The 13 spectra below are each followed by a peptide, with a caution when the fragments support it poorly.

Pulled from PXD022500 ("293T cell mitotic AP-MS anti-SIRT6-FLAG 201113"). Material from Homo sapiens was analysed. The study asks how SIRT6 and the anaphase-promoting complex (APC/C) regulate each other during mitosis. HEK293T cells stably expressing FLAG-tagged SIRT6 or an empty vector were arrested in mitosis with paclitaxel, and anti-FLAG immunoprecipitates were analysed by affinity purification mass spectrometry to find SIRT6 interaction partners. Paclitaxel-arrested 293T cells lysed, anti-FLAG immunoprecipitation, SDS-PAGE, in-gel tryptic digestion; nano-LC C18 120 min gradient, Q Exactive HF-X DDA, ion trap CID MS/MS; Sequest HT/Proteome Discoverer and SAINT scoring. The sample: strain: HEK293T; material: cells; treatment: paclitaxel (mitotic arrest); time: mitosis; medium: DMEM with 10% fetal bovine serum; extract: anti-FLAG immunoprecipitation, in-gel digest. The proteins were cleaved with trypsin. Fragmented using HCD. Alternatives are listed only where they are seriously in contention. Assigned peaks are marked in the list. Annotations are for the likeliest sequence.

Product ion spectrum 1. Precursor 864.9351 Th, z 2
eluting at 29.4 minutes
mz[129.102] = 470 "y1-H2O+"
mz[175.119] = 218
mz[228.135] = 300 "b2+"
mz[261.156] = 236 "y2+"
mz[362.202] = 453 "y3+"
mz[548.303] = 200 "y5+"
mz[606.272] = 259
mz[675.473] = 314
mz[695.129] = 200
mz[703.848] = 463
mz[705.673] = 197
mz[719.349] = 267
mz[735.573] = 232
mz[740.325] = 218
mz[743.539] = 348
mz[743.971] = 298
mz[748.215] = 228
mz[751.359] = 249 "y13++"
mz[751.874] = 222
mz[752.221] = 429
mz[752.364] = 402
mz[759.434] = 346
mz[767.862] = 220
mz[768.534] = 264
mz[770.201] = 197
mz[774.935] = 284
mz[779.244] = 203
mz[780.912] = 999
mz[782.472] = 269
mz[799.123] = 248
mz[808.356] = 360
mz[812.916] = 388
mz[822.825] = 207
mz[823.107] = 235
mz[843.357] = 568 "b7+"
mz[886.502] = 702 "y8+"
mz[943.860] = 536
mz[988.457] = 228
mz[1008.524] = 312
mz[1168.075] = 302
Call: INFDSHEPLQSVTNK (confidence 0.90)

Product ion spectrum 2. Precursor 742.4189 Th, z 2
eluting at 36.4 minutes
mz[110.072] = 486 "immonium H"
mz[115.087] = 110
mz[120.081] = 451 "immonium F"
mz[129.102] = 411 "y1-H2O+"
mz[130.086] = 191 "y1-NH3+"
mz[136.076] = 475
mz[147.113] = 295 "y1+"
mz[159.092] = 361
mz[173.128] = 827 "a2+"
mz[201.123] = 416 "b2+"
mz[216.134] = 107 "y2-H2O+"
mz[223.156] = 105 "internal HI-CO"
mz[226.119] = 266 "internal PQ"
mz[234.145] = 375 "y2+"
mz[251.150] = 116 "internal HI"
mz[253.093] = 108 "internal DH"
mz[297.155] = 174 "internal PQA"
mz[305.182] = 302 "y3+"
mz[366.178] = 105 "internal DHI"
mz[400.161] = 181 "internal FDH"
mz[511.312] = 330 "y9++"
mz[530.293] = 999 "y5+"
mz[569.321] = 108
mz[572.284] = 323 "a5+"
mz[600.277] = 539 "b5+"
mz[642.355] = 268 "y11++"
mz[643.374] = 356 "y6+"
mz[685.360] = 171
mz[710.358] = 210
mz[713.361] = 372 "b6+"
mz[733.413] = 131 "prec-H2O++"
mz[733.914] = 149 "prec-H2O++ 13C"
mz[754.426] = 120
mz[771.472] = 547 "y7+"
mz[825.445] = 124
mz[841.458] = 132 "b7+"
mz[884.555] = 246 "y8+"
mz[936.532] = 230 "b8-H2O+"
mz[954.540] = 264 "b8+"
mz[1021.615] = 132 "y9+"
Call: SIFDHIKLPQASK (confidence 0.99)

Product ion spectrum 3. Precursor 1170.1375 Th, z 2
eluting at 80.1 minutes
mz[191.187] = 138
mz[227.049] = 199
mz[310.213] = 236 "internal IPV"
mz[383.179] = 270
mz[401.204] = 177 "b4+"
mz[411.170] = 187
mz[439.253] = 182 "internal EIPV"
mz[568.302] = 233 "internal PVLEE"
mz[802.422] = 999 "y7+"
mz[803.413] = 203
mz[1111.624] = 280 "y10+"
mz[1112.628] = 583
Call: LASEIPVLEEFPLVPIC[Carbamidomethyl]VADK (confidence 0.60)

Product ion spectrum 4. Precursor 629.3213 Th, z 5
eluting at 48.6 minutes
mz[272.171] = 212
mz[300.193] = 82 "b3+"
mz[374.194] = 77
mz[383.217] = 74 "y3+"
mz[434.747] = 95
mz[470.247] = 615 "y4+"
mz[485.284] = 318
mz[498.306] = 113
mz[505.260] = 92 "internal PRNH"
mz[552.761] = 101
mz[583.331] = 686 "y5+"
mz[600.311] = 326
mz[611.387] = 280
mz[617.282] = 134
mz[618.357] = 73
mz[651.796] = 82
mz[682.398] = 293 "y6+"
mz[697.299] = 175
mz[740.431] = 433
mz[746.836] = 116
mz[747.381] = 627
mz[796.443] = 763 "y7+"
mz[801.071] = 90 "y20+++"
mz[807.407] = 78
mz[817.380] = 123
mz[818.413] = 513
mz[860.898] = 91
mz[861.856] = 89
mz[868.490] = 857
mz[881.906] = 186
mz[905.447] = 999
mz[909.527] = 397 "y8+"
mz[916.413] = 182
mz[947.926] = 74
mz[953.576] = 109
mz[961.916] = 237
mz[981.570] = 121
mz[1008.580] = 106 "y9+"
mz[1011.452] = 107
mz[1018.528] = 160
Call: VLSLVDDPRNHIENQDEC[Carbamidomethyl]VLNVISHAR (confidence 0.90)

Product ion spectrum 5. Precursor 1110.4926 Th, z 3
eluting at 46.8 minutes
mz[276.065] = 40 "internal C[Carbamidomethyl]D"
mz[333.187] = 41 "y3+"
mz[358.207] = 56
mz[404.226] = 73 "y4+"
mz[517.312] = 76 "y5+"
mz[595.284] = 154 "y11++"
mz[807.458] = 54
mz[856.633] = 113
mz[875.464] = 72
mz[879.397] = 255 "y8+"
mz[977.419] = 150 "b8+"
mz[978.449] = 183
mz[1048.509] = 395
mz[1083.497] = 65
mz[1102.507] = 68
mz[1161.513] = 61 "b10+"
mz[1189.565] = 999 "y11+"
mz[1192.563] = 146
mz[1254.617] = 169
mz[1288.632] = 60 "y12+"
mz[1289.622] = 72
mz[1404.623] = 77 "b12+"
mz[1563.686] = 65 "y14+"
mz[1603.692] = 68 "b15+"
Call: KAESQC[Carbamidomethyl]LC[Carbamidomethyl]PSGWAGAYC[Carbamidomethyl]DVPNVSC[Carbamidomethyl]DIAASR (confidence 0.90)

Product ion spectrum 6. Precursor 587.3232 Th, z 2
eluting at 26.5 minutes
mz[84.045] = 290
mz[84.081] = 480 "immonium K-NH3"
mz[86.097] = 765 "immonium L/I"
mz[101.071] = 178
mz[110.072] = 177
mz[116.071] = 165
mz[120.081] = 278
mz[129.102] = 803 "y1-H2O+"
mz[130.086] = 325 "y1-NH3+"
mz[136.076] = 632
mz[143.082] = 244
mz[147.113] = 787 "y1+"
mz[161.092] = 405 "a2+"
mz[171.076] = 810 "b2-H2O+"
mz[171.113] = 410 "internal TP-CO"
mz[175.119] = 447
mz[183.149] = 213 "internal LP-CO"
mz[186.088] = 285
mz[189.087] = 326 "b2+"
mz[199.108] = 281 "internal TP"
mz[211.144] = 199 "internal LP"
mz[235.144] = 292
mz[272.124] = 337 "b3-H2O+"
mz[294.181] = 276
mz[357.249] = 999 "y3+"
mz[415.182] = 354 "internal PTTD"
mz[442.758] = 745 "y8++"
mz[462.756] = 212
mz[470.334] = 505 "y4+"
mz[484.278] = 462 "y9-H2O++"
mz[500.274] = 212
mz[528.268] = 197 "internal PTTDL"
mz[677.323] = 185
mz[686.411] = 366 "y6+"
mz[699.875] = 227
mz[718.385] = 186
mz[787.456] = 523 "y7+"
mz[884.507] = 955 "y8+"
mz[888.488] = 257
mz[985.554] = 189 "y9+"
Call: TSTPTTDLPIK (confidence 0.99)

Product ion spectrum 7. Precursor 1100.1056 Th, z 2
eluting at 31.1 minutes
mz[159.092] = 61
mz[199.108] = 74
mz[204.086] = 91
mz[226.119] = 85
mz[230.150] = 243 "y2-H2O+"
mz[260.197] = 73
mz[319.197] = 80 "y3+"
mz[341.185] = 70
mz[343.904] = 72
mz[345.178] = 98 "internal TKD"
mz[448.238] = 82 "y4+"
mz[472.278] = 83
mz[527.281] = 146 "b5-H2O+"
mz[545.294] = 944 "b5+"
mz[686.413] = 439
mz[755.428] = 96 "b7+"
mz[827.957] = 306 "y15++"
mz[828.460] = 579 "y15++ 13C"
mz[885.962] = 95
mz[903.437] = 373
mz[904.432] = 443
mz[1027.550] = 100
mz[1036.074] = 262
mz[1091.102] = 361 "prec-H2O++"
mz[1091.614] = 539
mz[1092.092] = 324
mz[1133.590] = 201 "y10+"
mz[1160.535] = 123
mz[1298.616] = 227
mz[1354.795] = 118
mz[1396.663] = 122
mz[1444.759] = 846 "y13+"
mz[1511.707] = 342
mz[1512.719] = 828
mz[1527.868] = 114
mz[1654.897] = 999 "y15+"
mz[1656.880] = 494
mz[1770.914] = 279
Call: LSTKDPLPTIASREEIEATK (confidence 0.90)

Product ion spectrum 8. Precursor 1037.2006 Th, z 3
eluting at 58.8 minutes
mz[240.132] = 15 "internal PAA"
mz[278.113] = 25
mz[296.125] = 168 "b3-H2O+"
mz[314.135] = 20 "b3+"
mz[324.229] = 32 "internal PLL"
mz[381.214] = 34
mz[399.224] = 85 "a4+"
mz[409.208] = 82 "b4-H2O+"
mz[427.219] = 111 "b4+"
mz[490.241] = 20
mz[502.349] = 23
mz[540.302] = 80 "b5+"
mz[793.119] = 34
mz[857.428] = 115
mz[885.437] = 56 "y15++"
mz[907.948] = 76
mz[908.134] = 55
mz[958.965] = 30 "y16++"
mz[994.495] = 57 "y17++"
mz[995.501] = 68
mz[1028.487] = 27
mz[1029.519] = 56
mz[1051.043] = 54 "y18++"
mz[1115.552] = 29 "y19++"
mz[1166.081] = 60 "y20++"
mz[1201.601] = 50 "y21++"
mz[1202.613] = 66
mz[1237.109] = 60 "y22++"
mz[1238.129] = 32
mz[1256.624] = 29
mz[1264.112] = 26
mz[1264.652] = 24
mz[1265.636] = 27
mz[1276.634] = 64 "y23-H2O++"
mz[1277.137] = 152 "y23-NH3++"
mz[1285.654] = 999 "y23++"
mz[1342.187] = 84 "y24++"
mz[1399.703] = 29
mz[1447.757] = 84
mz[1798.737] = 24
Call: ESPLLPAATELAFHTVNC[Carbamidomethyl]SALNAEELRR (confidence 0.90)

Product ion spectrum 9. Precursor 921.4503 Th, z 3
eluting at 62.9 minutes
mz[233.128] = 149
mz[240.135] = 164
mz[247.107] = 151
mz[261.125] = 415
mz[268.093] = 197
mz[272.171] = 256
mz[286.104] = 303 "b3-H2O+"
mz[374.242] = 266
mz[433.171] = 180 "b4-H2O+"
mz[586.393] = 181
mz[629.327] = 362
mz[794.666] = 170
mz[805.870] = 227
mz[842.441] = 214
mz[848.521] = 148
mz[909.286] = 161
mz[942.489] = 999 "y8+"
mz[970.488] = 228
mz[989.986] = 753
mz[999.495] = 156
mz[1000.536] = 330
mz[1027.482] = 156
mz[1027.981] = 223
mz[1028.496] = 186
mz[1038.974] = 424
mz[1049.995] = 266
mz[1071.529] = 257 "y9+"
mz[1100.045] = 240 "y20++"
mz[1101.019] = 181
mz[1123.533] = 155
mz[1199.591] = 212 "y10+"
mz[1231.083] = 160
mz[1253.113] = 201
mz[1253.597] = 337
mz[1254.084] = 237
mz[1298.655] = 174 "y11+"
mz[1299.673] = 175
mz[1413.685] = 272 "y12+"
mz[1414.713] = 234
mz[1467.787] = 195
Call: DTSFLGSDDIGKIDVQEPELEDLAR (confidence 0.90)

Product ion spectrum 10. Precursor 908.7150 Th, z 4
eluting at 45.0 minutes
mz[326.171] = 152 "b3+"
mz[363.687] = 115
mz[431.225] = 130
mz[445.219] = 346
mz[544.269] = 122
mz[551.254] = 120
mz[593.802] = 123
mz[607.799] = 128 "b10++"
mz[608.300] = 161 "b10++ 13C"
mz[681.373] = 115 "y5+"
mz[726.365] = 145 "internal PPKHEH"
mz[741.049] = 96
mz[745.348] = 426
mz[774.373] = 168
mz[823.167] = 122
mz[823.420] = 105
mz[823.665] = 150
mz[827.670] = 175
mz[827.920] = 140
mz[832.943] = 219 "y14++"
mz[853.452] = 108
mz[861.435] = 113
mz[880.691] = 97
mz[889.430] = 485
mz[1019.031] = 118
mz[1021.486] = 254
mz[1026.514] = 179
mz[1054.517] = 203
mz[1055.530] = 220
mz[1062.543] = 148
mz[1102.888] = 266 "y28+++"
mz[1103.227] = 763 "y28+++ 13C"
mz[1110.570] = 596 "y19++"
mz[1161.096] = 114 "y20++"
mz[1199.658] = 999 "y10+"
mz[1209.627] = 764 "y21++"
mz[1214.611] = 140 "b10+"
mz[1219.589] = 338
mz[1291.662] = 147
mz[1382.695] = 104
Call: IPDPPKHEHYPTPSGWQPPRDPPPNLPYFVR (confidence 0.60)

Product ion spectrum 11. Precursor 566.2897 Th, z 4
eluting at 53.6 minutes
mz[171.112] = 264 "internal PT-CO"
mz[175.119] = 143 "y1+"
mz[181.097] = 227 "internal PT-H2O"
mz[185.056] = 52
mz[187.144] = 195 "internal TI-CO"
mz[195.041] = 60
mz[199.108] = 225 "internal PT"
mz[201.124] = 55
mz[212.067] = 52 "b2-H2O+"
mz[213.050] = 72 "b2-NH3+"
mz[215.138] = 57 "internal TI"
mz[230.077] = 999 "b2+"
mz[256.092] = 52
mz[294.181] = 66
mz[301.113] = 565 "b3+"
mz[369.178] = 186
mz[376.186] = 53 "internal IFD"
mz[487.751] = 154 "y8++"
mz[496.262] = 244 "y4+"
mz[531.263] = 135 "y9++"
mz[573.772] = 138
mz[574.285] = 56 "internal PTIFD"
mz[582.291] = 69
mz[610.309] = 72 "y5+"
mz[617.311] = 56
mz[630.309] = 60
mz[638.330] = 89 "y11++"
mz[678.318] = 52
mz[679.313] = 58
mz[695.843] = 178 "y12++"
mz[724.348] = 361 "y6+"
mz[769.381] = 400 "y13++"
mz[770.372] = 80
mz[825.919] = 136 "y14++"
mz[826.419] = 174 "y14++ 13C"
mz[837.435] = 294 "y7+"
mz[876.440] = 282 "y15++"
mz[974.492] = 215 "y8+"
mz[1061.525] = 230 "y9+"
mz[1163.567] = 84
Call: DNAIPTIFDLTSHLNNPHSR (confidence 0.99)

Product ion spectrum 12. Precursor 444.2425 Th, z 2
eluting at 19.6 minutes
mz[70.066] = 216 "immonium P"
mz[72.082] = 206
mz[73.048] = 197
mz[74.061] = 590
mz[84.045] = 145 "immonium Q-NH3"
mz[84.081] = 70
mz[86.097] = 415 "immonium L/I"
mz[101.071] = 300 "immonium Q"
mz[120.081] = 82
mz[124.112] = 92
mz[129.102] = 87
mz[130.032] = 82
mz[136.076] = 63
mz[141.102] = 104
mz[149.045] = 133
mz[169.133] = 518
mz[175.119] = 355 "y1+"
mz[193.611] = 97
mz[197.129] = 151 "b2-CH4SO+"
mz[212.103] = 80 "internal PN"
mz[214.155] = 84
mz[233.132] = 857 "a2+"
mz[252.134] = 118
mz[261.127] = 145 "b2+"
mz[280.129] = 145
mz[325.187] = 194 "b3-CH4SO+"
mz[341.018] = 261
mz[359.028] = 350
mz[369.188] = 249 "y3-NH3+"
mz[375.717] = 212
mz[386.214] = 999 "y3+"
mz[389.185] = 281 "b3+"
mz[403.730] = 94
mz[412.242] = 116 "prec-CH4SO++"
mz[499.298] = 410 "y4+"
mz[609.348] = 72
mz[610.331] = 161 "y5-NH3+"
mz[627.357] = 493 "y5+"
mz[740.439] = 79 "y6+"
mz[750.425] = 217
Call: M[Oxidation]LQIPNR (confidence 0.99)

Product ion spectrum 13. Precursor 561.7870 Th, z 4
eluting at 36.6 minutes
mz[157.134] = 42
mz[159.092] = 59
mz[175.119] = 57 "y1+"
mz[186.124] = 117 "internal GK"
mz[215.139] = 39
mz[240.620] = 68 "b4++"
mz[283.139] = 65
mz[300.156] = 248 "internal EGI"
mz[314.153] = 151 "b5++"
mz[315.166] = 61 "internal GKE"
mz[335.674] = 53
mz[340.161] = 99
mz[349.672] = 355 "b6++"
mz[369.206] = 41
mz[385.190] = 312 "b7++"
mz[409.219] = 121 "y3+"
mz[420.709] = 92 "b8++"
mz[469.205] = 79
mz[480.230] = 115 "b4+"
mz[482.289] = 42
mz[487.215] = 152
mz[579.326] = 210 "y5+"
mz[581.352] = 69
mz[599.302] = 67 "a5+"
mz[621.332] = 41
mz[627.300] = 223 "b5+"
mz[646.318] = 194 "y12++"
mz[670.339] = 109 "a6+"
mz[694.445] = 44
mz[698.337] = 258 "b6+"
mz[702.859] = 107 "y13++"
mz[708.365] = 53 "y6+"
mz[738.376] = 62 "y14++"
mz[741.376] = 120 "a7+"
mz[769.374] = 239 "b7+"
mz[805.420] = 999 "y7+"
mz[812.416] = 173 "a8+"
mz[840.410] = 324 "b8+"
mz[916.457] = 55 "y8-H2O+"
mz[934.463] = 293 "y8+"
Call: RHEGFAAALGDGKEPEGIFSR (confidence 0.99)